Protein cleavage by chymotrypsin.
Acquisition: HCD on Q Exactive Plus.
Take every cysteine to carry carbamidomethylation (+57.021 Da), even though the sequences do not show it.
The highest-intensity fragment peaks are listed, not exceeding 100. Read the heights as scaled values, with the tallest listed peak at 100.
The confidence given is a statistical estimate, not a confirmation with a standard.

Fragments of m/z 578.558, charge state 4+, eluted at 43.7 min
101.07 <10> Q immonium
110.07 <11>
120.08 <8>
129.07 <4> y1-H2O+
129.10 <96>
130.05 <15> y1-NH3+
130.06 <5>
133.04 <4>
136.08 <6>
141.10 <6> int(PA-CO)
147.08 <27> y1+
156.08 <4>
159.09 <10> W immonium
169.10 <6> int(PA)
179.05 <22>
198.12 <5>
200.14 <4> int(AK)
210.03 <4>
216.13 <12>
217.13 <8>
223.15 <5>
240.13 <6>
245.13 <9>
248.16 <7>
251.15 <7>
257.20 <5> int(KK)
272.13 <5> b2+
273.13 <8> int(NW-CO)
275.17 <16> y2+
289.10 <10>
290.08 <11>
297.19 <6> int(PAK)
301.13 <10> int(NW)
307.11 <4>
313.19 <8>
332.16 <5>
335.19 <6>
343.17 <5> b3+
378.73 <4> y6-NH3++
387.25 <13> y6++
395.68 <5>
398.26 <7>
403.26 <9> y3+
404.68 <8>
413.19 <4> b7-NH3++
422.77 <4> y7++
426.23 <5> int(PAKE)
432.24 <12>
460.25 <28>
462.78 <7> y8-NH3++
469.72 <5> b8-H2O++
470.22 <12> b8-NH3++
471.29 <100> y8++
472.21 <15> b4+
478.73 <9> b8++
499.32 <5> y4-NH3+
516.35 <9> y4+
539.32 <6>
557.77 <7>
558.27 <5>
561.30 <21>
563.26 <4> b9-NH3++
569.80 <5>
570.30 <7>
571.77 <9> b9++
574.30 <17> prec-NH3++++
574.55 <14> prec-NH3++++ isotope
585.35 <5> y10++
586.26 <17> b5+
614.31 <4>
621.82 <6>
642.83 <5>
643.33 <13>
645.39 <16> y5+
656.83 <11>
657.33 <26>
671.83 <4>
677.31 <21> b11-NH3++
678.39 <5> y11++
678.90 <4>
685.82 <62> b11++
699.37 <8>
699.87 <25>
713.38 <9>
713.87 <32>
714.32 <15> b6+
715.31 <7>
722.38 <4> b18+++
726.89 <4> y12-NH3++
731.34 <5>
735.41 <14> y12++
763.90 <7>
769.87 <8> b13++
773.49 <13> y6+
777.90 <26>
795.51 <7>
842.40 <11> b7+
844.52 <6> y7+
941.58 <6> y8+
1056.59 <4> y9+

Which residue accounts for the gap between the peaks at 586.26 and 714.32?
Between the peaks lies a gap of 128.06, matching glutamine (Q), for which the residue mass is 128.06.

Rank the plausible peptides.
RDAENQKNWLDPAKEIKKQ
Est. probability: 0.99

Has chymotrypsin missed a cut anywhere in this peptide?
2 missed, following W9 and L10.

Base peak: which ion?
The ion y8++ gives the peak at m/z 471.29; it corresponds to the last 8 residues (PAKEIKKQ), charge 2+.

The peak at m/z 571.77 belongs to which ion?
The ion at m/z 571.77 is b9++, corresponding to the first 9 residues (RDAENQKNW), charge 2+.

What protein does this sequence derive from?
Band 4.1-like protein 3 (EPB41L3, Q9Y2J2), residues 156 to 174.